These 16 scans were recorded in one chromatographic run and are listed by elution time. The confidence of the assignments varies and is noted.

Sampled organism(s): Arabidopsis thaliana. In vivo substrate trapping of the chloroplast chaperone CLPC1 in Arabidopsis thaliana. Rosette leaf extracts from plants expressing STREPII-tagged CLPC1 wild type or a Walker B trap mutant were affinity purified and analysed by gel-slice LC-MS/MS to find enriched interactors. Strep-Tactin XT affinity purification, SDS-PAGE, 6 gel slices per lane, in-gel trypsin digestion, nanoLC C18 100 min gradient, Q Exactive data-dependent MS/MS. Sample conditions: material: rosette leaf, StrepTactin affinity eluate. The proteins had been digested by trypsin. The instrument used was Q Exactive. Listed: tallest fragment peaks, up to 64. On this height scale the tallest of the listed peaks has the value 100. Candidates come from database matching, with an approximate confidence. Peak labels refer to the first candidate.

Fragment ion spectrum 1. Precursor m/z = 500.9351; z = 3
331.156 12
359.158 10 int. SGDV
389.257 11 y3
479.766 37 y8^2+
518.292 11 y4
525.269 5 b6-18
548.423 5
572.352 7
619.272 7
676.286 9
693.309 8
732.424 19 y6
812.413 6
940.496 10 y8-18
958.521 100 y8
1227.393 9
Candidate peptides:
#1 IASGDVPETIEGK[Carbamidomethyl]K (confidence 35%)
#2 something unlisted (confidence 65%)

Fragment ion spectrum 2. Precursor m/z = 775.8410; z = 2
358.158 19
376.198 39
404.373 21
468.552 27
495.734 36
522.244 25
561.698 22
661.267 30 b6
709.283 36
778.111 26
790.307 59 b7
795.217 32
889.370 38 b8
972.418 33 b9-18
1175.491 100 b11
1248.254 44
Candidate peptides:
#1 M[Oxidation]VGENNEVTANVGGGS (confidence 80%)
#2 something unlisted (confidence 20%)

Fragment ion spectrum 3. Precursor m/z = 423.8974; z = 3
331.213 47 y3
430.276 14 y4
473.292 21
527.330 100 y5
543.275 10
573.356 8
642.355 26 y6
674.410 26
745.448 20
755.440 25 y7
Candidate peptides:
#1 AEEGKLDPVVGR (confidence 90%)
Share of listed intensity explained: 71%

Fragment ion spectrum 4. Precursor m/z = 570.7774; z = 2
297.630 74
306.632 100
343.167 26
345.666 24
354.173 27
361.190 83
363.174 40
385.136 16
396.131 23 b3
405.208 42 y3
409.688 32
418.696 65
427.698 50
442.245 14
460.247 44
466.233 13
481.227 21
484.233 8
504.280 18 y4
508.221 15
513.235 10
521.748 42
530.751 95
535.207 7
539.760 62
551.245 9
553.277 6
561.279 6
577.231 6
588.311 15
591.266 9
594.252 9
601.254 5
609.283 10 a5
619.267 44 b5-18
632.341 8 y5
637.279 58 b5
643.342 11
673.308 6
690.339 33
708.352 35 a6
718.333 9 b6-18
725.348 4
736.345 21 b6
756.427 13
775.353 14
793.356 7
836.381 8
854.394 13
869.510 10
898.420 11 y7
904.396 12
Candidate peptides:
#1 EIELQVTER plus an aluminium ion in place of three protons (+23.958 Da), site not determined (confidence 90%)

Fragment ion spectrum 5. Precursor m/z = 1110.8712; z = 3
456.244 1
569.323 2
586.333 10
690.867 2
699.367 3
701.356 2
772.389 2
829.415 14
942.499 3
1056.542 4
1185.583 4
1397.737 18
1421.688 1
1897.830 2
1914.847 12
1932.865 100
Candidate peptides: not identified

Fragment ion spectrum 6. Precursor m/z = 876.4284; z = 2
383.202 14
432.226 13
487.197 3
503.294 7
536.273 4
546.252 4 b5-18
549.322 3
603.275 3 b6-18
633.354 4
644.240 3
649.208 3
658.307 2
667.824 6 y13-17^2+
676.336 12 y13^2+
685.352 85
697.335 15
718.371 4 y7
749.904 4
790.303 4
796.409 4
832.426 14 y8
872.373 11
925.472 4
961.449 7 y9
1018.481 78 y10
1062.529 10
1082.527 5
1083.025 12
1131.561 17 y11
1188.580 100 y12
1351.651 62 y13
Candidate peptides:
#1 EASLYGLGENSQAN[Deamidated]GIK (confidence 85%)
#2 something unlisted (confidence 15%)
Share of listed intensity explained: 59%

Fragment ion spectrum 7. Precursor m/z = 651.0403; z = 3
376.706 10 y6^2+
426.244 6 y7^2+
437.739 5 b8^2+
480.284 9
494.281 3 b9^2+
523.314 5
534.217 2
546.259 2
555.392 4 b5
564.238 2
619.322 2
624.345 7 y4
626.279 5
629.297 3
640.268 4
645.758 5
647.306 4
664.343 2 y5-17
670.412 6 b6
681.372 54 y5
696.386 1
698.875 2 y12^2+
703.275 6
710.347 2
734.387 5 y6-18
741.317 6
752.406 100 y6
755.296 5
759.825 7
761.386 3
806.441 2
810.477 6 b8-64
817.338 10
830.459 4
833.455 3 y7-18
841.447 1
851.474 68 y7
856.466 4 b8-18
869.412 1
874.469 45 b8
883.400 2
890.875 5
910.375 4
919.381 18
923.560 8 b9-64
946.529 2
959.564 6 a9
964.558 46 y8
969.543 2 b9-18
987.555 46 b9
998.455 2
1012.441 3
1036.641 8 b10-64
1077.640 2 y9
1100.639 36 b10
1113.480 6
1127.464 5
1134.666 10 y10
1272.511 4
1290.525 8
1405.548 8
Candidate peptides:
#1 KVITLDM[Oxidation]GLLVAGTK[Carbamidomethyl]YR (confidence 70%)
#2 something unlisted (confidence 30%)

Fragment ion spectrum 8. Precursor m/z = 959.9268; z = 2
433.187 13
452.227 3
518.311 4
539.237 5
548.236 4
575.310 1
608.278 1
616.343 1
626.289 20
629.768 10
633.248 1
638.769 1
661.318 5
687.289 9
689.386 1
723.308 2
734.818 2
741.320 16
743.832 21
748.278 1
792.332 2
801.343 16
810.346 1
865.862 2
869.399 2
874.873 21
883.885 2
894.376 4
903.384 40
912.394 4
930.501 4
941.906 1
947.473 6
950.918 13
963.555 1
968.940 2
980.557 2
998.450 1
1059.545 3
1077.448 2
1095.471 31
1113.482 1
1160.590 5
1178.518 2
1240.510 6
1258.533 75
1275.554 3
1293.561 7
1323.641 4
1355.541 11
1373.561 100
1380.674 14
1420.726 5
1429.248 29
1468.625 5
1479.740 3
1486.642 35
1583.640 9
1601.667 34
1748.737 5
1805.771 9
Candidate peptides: no confident match

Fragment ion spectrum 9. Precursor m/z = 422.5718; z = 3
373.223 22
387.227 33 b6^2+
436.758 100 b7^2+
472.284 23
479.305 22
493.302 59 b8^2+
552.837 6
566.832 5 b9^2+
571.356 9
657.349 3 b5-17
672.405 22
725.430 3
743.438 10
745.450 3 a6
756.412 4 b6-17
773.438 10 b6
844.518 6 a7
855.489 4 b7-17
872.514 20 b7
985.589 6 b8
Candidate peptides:
#1 RRPYTVVLFD (confidence 75%)
#2 something unlisted (confidence 25%)

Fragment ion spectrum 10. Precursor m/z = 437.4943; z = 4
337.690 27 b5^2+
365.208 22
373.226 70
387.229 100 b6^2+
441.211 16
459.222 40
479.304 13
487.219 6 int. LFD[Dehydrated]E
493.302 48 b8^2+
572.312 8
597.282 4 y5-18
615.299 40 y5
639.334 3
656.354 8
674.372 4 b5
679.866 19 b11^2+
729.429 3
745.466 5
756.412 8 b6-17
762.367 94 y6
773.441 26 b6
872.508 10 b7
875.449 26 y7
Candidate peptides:
#1 RRPYTVVLFD[Dehydrated]EIEK (confidence 25%)
#2 RRPYTVVLFDE[Dehydrated]IEK (confidence 15%)
#3 something unlisted (confidence 60%)

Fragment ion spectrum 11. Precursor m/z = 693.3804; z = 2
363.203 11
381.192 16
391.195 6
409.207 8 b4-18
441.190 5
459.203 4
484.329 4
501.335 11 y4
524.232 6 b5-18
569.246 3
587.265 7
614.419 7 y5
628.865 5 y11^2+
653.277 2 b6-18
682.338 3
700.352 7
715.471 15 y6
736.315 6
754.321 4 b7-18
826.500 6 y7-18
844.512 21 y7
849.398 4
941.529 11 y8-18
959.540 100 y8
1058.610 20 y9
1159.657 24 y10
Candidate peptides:
#1 EPTVDETIQILK (confidence 99%)
Share of listed intensity explained: 76%; Source protein: Chaperone protein ClpC1, chloroplastic (CLPC1, Q9FI56)

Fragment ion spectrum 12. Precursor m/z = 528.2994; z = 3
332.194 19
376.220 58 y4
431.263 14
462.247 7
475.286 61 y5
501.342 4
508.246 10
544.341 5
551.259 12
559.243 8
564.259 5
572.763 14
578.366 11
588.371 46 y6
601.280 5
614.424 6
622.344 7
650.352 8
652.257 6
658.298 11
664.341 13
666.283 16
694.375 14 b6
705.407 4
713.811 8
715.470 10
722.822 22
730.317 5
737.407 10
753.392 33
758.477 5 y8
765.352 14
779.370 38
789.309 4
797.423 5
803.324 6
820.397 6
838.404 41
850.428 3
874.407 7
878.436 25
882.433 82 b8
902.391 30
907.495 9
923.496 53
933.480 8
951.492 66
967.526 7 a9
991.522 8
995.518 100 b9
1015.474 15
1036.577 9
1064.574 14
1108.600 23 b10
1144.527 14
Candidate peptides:
#1 KVITLDMGLLVAGTK and an aluminium ion in place of three protons (+23.958 Da), position not fixed by the fragments (confidence 40%)
#2 something unlisted (confidence 60%)

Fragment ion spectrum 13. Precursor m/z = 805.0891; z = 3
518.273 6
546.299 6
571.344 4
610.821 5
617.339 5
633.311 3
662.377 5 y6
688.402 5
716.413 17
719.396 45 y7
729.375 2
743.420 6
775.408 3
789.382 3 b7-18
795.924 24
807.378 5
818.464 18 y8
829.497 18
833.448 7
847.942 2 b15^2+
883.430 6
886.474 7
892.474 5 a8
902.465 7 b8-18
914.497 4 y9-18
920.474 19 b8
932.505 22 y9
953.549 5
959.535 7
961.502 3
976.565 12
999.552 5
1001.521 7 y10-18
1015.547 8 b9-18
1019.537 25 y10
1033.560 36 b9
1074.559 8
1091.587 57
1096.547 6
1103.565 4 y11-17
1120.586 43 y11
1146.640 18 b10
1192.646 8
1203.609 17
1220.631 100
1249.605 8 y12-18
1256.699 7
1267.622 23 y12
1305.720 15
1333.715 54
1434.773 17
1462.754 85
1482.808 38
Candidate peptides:
#1 TVDFKN[Deamidated]TLLIM[Oxidation]TSNVGSSVIEK (confidence 80%)
#2 something unlisted (confidence 20%)

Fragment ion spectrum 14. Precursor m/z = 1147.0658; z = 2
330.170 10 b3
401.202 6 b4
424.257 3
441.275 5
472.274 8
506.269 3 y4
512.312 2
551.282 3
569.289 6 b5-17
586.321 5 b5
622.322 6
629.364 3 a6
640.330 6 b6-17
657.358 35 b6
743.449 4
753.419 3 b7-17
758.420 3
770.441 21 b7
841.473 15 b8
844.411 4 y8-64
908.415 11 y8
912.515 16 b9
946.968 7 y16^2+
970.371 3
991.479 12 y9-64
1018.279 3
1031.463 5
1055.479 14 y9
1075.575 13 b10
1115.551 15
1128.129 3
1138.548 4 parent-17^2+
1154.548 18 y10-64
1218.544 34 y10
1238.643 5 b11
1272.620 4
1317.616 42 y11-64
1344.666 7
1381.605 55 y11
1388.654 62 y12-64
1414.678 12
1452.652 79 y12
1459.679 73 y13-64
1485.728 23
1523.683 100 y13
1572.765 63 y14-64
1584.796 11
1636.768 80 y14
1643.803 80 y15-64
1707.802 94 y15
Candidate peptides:
#1 SELAK[Carbamidomethyl]ALAAYYFGSEEAM[Oxidation]IR (confidence 90%)
Share of listed intensity explained: 89%

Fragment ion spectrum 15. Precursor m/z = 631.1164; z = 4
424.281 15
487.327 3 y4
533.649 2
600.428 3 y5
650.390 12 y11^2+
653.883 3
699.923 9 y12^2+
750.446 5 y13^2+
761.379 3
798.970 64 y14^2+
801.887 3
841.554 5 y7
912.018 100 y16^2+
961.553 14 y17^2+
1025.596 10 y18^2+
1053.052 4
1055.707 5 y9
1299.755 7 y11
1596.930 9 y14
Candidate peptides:
#1 FQPVKVPEPTVDETIQILK[Methyl]GLR (confidence 65%)
#2 FQPVKVPEPTVDETIQILKGLR[Methyl] (confidence 20%)
#3 something unlisted (confidence 15%)
Source protein: Chaperone protein ClpC1, chloroplastic (CLPC1, Q9FI56)

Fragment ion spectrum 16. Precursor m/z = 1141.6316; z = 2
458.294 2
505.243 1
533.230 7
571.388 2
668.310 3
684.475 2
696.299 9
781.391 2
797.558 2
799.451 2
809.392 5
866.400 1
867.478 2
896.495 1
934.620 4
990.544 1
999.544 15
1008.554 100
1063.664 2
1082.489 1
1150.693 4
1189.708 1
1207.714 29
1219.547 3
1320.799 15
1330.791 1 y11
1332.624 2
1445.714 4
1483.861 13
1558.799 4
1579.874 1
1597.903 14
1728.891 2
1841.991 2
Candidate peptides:
#1 M[Oxidation]ASLAGAIYGLMLRVLPAYVR as its M+1 isotope (confidence 55%)
#2 MASLAGAIYGLM[Oxidation]LRVLPAYVR as its M+1 isotope (confidence 5%)
#3 something unlisted (confidence 40%)